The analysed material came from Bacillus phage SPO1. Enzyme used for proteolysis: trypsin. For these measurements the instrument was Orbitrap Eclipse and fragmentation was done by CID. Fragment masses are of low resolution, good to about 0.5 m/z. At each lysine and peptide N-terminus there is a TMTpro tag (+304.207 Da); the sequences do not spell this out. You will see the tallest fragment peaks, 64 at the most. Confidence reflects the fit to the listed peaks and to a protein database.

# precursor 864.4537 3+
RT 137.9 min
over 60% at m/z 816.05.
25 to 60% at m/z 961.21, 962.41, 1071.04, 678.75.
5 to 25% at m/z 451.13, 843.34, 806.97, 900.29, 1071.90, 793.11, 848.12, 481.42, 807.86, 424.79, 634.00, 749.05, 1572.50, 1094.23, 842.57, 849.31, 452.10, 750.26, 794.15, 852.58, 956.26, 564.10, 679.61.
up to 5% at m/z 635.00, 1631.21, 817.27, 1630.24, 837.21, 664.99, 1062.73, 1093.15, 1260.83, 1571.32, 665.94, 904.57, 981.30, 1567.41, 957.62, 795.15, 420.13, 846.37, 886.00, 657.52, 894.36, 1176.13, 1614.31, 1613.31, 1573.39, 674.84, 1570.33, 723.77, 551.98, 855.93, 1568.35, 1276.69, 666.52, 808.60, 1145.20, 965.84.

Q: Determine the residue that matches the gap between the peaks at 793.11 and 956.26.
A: The interval measures 163.15 and matches tyrosine (Y), residue mass 163.06.

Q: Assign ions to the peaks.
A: 816.05 = y12 2+, 961.21 = b6, 962.41 = b6 M+1, 1071.04 = b17 2+, 451.13 = y1, 806.97 = y12-H2O 2+ or y12-NH3 2+, 900.29 = b14 2+, 793.11 = y4, 848.12 = b5, 481.42 = b6 2+, 749.05 = b4, 849.31 = b5 M+1, 452.10 = y1 M+1, 794.15 = y4 M+1, 956.26 = y5, 1093.15 = y17 2+

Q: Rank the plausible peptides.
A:
  TTIEVLPSDM(+15.99)GGNYDNLK - secure, 99%

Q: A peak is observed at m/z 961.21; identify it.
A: It is b6 at m/z 961.21: the first 6 residues (TTIEVL), charge 1+.

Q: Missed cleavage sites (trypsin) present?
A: The peptide contains none.

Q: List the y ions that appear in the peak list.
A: y1, y4, y5, y12 and y17.